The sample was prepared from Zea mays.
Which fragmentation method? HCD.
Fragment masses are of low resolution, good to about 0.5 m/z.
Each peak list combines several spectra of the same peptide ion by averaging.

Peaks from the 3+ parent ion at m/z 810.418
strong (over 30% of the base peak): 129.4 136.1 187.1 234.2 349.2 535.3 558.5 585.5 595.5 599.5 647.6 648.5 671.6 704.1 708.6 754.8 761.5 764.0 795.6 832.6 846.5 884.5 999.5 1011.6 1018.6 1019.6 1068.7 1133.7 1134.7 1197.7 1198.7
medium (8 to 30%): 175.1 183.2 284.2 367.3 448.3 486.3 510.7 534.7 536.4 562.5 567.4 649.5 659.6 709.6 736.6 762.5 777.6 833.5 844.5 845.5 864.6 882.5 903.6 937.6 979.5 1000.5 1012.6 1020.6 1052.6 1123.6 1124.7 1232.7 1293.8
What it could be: {"PLREVLSSEGEVDDAALISVDSK": "99%"}
Elemental formula: C103H173N27O40; Theoretical neutral mass: 2428.2333 Da; Order taken from the database: P1-R3, E4-V5, S22-K23
Matched peaks:
175.1 y3++
183.2 a2+
234.2 y2+
349.2 y3+
367.3 b3+
448.3 y4+
535.3 y5+
536.4 y5+ iso1
567.4 y11++ or a5+
595.5 b5+
599.5 b11++
648.5 y6+
649.5 y6+ iso1
708.6 b6+
709.6 b6+ iso1
761.5 y7+
762.5 y7+ iso1
764.0 b14++
777.6 b7-H2O+
795.6 b7+
832.6 y8+
833.5 y8+ iso1
864.6 b8-H2O+
882.5 b8+
903.6 y9+
1011.6 b9+
1012.6 b9+ iso1
1018.6 y10+
1068.7 b10+
1133.7 y11+
1134.7 y11+ iso1
1197.7 b11+
1198.7 b11+ iso1
1232.7 y12+